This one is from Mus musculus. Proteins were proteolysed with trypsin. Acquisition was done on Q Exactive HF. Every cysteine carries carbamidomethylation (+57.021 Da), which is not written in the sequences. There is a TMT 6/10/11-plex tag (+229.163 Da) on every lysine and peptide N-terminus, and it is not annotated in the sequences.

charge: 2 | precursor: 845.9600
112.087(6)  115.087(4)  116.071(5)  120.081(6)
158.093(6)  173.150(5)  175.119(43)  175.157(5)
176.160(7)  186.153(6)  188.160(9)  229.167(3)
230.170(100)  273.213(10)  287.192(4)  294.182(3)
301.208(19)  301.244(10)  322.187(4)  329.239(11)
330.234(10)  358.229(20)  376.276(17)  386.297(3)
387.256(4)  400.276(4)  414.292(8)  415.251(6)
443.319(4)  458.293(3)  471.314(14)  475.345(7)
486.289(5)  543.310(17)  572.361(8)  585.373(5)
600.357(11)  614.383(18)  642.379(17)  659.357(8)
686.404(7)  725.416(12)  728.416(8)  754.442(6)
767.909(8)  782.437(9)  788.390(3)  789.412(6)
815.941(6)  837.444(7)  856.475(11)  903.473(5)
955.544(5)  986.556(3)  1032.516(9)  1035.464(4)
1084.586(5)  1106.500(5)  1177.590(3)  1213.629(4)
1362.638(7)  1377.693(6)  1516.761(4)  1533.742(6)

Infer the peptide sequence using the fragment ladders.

The precursor m/z of 845.9600 at charge 2+ translates to a neutral mass of 1689.905 Da.

b ladder, read from the N-terminal end, beginning with a proton (1.007):
b1 358.229: +357.222 = Q with the terminal +229.16
b2 471.314: +113.085 = L/I
b3 600.357: +129.043 = E
b4 728.416: +128.059 = Q
b5 856.475: +128.059 = Q
b6 955.544: +99.069 = V
b7 1084.586: +129.042 = E
b8 1213.629: +129.043 = E
Whole peptide (MH+, less water) minus the last b ion: 459.27 = a gap, not read here

So far the sequence reads QLEQQVEE[459.27 Da], with masses in place of the unread parts. Any L could be I.

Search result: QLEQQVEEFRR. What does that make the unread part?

459.27 Da is FRR, whose residues add up to 459.271.
The peptide's calculated mass is 1689.900 Da.

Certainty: almost certain
Peak assignments: [(230.170, "whole tag"), (175.119, "y1"), (358.229, "b1"), (471.314, "b2"), (856.475, "b5"), (600.357, "b3"), (330.234, "a1"), (728.416, "b4"), (572.361, "a3"), (837.444, "precursor-17(2+)"), (158.093, "y1-17"), (112.087, "R-17 immonium"), (120.081, "F immonium"), (1084.586, "b7"), (955.544, "b6"), (1213.629, "b8"), (443.319, "a2")]